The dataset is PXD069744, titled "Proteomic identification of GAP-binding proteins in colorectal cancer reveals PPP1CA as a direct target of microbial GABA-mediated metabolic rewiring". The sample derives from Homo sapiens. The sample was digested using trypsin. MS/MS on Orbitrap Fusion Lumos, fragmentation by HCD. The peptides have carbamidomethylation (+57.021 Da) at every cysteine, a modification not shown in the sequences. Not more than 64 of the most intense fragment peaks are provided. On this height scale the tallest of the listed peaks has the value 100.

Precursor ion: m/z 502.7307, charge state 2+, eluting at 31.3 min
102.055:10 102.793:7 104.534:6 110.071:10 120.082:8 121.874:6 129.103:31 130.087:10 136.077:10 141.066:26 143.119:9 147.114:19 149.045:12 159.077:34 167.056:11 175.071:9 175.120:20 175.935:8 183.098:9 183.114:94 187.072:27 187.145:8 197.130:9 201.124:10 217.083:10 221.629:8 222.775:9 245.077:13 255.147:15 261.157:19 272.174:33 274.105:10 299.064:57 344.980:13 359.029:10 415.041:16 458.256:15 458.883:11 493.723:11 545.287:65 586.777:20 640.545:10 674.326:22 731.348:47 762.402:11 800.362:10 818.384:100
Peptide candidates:
#1 GESGQ(deam)SWPR, probability 0.99
Modified residues: deamidation on Q5; Theoretical neutral mass: 1003.4359 Da; Precursor error: +10.9 ppm; Explained intensity: 46%; Bonds covered: 7 of 8; From protein: Prostaglandin E synthase 3 (PTGES3, Q15185); Organism: Homo sapiens
Fragment annotation: 102.055 imm(E), 159.077 a2, 175.120 y1, 187.072 b2, 217.083 internal-ES, 255.147 y2-17, 272.174 y2, 274.105 b3, 458.256 y3, 493.723 p-18^2+, 545.287 y4, 674.326 y5, 731.348 y6, 800.362 y7-18, 818.384 y7